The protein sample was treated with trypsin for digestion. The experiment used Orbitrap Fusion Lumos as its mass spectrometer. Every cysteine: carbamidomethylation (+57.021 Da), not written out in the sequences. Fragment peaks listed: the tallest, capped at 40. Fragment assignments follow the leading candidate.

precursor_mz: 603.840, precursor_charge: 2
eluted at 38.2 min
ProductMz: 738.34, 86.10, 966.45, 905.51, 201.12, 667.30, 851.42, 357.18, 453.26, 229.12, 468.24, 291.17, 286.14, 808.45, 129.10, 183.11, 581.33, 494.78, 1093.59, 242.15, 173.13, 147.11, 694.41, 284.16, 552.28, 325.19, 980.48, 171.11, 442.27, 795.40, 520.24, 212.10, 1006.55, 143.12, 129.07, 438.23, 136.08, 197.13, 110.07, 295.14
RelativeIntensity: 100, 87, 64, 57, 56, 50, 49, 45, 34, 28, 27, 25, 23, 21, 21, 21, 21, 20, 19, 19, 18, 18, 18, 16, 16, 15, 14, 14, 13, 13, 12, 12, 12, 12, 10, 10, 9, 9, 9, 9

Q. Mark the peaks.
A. [(86.10, "imm. L/I"), (905.51, "y8"), (201.12, "b2"), (453.26, "y8²⁺"), (468.24, "y4"), (291.17, "y5²⁺"), (286.14, "STP internal"), (808.45, "y7"), (129.10, "y1-H2O"), (183.11, "b2-H2O"), (581.33, "y5"), (494.78, "y9-H2O²⁺"), (1093.59, "y10"), (173.13, "a2"), (147.11, "y1"), (694.41, "y6"), (284.16, "b3-H2O"), (325.19, "PNL internal"), (171.11, "LG internal"), (212.10, "PN internal"), (1006.55, "y9"), (143.12, "LG-CO internal"), (136.08, "imm. Y")]

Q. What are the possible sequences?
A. ISTPNLLGTYK
Reliability: high, 99%

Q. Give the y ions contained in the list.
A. y1, y4, y5, y6, y7, y8, y9 and y10.